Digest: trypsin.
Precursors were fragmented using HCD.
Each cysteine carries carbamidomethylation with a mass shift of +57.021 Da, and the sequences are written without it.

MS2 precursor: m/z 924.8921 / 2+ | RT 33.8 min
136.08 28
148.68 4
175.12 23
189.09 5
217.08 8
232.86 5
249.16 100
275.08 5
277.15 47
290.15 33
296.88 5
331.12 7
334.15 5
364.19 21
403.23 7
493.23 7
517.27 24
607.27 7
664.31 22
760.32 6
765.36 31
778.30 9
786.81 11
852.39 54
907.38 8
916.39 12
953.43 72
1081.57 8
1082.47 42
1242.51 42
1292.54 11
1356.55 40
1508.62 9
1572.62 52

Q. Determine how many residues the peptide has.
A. Peptide length = 15 residues.

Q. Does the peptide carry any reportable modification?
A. Yes: oxidation on M11.

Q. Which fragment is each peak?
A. 136.08 -> Y immonium | 175.12 -> y1 | 189.09 -> internal TS | 217.08 -> internal SE | 249.16 -> a2 | 275.08 -> internal NC | 277.15 -> b2 | 290.15 -> y2 | 331.12 -> internal SEN | 364.19 -> b3 | 403.23 -> y3 | 493.23 -> b4 | 517.27 -> y4 | 607.27 -> b5 | 664.31 -> y5 | 765.36 -> y6 | 778.30 -> y13-NH3^2 | 786.81 -> y13^2 | 852.39 -> y7 | 916.39 -> precursor-NH3^2 | 953.43 -> y8 | 1082.47 -> y9 | 1242.51 -> y10 | 1356.55 -> y11 | 1508.62 -> y13-CH4SO | 1572.62 -> y13

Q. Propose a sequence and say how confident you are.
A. YISENCETSTM[Oxidation]NIDR
Confidence: 0.99
Runners-up: nothing close